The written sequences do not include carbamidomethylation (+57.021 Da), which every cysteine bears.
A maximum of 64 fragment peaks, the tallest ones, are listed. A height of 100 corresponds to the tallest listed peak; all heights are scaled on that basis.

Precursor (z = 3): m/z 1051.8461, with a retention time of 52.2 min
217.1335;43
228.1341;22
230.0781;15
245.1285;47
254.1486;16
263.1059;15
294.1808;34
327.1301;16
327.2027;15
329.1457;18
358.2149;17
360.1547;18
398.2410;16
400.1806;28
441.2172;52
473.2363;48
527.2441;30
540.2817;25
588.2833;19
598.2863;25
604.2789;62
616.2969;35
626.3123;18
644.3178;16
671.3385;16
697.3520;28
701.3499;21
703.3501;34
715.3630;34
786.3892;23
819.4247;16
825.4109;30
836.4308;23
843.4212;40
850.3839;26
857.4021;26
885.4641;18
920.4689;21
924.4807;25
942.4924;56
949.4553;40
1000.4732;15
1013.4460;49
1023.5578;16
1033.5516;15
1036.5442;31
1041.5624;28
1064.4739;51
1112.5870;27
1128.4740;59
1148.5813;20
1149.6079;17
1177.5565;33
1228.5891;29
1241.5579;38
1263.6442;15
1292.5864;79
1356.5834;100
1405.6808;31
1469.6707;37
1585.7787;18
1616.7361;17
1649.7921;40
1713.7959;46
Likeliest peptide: ASLSEGAVQVVAVNDPFIDLDYM[+15.9949]VYM[+15.9949]FK (confident)
Calculated monoisotopic mass: 3152.5086 Da
Error: +2.5 ppm
Bonds covered: 18 of 27
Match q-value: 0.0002
From protein: Glyceraldehyde-3-phosphate dehydrogenase (PMEA_00016227, A0AAU9X3G9)
Protein positions: 20-47
Residues whose order the peaks leave open: A1-A7, V13-D15, F27-K28
Identified fragments:
217.1335  internal PF-CO
228.1341  internal VQ
230.0781  internal ND
245.1285  internal PF
254.1486  b3-H2O
294.1808  y2
327.1301  internal NDP
327.2027  internal VQV
329.1457  internal VND
358.2149  internal PFI
360.1547  internal DPF
398.2410  internal AVQV
400.1806  internal AVND
441.2172  y3
473.2363  internal DPFI
527.2441  b6-H2O
540.2817  y4-CH4SO
598.2863  b7-H2O
604.2789  y4
616.2969  b7
697.3520  b8-H2O
701.3499  internal PFIDLD
703.3501  y5
715.3630  b8
786.3892  y6-CH4SO
825.4109  b9-H2O
843.4212  b9
850.3839  y6
857.4021  y13++
924.4807  b10-H2O
942.4924  b10
949.4553  y7-CH4SO
1013.4460  y7
1023.5578  b11-H2O
1041.5624  b11
1064.4739  y8-CH4SO
1112.5870  b12
1128.4740  y8
1177.5565  y9-CH4SO
1241.5579  y9
1292.5864  y10-CH4SO
1356.5834  y10
1405.6808  y11-CH4SO
1469.6707  y11
1616.7361  y12
1649.7921  y13-CH4SO
1713.7959  y13

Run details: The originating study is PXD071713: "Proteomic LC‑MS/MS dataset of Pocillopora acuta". Material from Pocillopora acuta was analysed. The sample: material: whole larvae (pool of 10); time: stage 4 settler. Digestion enzyme: trypsin. Mass spectrometer Q Exactive HF, fragmentation HCD.